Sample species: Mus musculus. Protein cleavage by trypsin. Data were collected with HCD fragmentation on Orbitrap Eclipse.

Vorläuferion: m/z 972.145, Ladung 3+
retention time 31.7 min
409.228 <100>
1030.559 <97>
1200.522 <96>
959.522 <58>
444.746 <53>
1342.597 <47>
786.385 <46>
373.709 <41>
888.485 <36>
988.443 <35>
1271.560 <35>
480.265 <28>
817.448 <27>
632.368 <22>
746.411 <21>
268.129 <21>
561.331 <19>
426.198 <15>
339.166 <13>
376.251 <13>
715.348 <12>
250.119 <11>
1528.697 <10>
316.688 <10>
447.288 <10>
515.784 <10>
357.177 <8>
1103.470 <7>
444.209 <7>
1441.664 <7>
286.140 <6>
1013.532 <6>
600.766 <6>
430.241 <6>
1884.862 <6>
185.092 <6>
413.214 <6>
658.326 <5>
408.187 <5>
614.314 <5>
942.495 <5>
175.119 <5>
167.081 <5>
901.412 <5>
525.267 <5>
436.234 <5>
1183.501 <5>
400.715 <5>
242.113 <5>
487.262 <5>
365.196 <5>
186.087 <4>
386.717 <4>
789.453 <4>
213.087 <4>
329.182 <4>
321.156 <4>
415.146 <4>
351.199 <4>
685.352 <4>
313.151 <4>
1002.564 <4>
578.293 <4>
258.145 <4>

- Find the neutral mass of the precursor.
  2913.413 Da, i.e. (m/z − 1.00728) × 3.

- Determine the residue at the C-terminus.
  Arginine, i.e. R.

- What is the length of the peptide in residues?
  31 amino acid residues.

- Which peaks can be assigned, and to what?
  175.12 = y1 +R | 430.24 = y4 +PGT | 487.26 = y5 +G | 658.33 = y8 +GGG | 715.35 = y9 +G | 786.39 = y10 +A | 901.41 = y11 +D | 988.44 = y12 +S | 1103.47 = y13 +D | 1200.52 = y14 +P | 600.77 = y14++ | 1271.56 = y15 +A | 1342.60 = y16 +A | 1441.66 = y17 +V | 1528.70 = y18 +S | 1884.86 = y22 | 376.25 = b1 +(tmtpro)-A | 447.29 = b2 +A | 561.33 = b3 +N | 632.37 = b4 +A | 746.41 = b5 +N | 817.45 = b6 +A | 888.49 = b7 +A | 959.52 = b8 +A | 1030.56 = b9 +A | 413.21 = y4-NH3 | 321.16 = y8-NH3++ | 1183.50 = y14-NH3 | 942.50 = b8-NH3 | 1013.53 = b9-NH3 | 789.45 = a6 | 1002.56 = a9 | 167.08 = internal PS-H2O | 185.09 = internal PS | 186.09 = internal AN | 213.09 = internal PD | 258.15 = internal ASV | 268.13 = internal PST-H2O | 286.14 = internal PST | 313.15 = internal GPGT | 329.18 = internal ASVA | 357.18 = internal APST | 415.15 = internal PDSD | 444.21 = internal PSTAS

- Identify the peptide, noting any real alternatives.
  * (tmtpro)-AANANAAAAPSTASVAAPDSDAGGGGGPGTR, confident, 99%

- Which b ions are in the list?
  b1, b2, b3, b4, b5, b6, b7, b8 and b9.

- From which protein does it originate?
  Transcriptional repressor scratch 1 (Scrt1, Q99M85), residues 128 to 158.